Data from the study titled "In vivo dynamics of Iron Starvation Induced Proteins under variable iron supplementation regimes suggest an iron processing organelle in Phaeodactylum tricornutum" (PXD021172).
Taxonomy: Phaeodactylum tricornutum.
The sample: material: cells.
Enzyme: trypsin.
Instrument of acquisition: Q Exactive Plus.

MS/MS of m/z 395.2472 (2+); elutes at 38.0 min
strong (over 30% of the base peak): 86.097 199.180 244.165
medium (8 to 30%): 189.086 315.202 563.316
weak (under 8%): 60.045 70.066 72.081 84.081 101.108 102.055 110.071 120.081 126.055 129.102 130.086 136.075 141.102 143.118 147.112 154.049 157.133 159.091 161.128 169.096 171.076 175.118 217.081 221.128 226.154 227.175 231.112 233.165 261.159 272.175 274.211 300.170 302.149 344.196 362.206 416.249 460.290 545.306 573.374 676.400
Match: LLFTAPK (confidence 99%)
PTMs: none
Molecular formula: C39H64N8O9
Calculated monoisotopic mass: 788.4796 Da
Matched intensity: 78%
Cleavages seen: 6 of 6
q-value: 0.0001
Precursor neutral mass: 788.480 Da
Marked peaks:
ion	m/z
P immonium	70.066
K-NH3 immonium	84.081
L/I immonium	86.097
K immonium	101.108
F immonium	120.081
y1-H2O	129.102
y1-NH3	130.086
int AP-CO	141.102
y1	147.112
int AP	169.096
a2	199.180
y2-H2O	226.154
b2	227.175
int LF-CO	233.165
y2	244.165
int LF	261.159
y3	315.202
int LFT-H2O	344.196
int LFT	362.206
y4	416.249
y5-H2O	545.306
y5	563.316
y6	676.400